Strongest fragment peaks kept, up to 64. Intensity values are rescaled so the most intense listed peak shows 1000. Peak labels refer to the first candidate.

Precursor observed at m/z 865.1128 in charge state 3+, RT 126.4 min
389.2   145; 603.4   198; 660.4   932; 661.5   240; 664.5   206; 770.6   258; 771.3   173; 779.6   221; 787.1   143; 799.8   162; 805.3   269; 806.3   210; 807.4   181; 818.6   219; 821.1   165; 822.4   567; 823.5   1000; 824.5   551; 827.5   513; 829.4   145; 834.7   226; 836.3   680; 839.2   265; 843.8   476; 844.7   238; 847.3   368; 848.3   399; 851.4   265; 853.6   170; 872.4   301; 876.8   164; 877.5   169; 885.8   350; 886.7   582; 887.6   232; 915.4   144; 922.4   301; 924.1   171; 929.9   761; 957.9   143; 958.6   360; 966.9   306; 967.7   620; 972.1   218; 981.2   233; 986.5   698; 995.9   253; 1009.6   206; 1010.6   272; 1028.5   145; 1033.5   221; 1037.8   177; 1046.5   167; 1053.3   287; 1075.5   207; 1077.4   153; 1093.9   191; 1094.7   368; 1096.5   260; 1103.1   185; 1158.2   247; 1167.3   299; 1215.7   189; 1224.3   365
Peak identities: 389.2 y3 | 603.4 y5 | 660.4 y6 | 661.5 y6 isotope | 823.5 y7 | 824.5 y7 isotope | 827.5 b15-H2O(2+) | 836.3 y22(3+) or b15(2+) | 885.8 b16(2+) | 922.4 y8 | 967.7 b17(2+) | 1028.5 b9-NH3 | 1037.8 b19-H2O(2+) | 1046.5 b19(2+) | 1075.5 y19(2+) | 1103.1 b20(2+) | 1158.2 b21-H2O(2+) | 1167.3 b21(2+) | 1224.3 b22(2+)
Best match: SNELSDQDRGLLTELVYGTLQNK, 90%
Chemical formula: C110H181N31O41
Precursor error: +5.2 ppm
Intensity explained: 37%
Bonds covered: 9 of 22
Protein match: 16S rRNA (cytosine(967)-C(5))-methyltransferase (rsmB, A0A0D1L9T2)
Species: Bacillus subtilis
Residues the ladder does not order: S1-L4, S5-L15

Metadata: Sample species: Bacillus subtilis subsp. subtilis str. 168. Sample details: strain: 168 trp+; material: cells; extract: Lys-C digest; method: LTQ Orbitrap Elite, CID. Fragmentation technique: CID. Fragment masses are of low resolution, good to about 0.5 m/z.